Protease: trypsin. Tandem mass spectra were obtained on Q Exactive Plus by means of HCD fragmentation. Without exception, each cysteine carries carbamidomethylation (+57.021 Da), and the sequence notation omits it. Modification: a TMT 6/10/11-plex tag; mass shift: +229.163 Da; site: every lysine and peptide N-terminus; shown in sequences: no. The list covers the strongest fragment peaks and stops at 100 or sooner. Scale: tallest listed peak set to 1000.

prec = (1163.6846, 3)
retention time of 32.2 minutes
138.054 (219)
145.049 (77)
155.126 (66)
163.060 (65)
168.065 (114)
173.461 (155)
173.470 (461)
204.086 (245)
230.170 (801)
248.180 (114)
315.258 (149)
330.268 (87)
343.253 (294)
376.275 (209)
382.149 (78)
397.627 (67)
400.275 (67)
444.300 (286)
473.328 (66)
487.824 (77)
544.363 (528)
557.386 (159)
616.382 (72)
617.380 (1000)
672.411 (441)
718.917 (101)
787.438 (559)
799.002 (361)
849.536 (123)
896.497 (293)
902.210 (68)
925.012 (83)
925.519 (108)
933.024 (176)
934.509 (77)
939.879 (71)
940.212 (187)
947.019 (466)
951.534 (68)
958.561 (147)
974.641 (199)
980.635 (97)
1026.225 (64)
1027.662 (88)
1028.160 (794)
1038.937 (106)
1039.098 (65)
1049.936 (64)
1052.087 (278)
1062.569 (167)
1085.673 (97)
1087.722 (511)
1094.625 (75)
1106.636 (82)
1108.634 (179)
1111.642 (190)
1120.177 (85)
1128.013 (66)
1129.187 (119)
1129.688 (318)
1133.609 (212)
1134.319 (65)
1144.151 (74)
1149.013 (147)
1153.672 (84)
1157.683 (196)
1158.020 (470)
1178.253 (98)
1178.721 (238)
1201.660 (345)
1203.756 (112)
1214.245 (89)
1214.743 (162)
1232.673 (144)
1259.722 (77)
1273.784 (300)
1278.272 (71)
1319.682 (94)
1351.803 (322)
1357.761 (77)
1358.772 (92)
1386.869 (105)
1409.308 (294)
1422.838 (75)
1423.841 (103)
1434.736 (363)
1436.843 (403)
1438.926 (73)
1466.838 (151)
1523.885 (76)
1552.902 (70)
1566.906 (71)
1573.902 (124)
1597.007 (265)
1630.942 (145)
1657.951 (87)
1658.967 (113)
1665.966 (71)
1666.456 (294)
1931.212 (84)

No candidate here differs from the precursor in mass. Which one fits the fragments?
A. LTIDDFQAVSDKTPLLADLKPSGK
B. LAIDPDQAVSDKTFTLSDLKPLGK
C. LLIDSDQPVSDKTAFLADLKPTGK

LTIDDFQAVSDKTPLLADLKPSGK, labeled A. b and y ions with a match: 38 for A, 4 for B and 4 for C.

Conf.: secure
Assignments:
- tag ion, 230.17
- a1, 315.26
- b1, 343.25
- y1, 376.28
- b2, 444.30
- y5 2+, 487.82
- y6 2+, 544.36
- b3, 557.39
- y4, 617.38
- b4, 672.41
- b5, 787.44
- y11 2+, 799.00
- y12 2+, 849.54
- b12 2+, 896.50
- b6, 934.51
- b13 2+, 947.02
- y5, 974.64
- y13 2+, 1028.16
- b15 2+, 1052.09
- b7, 1062.57
- y14 2+, 1085.67
- y6, 1087.72
- b16 2+, 1108.63
- y15-H2O 2+, 1120.18
- y15 2+, 1129.19
- b8, 1133.61
- b17 2+, 1144.15
- precursor-H2O 3+, 1157.68
- precursor-NH3 3+, 1158.02
- y16 2+, 1178.72
- b18 2+, 1201.66
- y17 2+, 1214.25
- y17 2+ isotope, 1214.74
- b9, 1232.67
- y8, 1273.78
- y18 2+, 1278.27
- y19 2+, 1351.80
- y9, 1386.87
- y20 2+, 1409.31
- b11, 1434.74
- b20 2+, 1436.84
- y21 2+, 1466.84
- y23 2+, 1573.90
- y11, 1597.01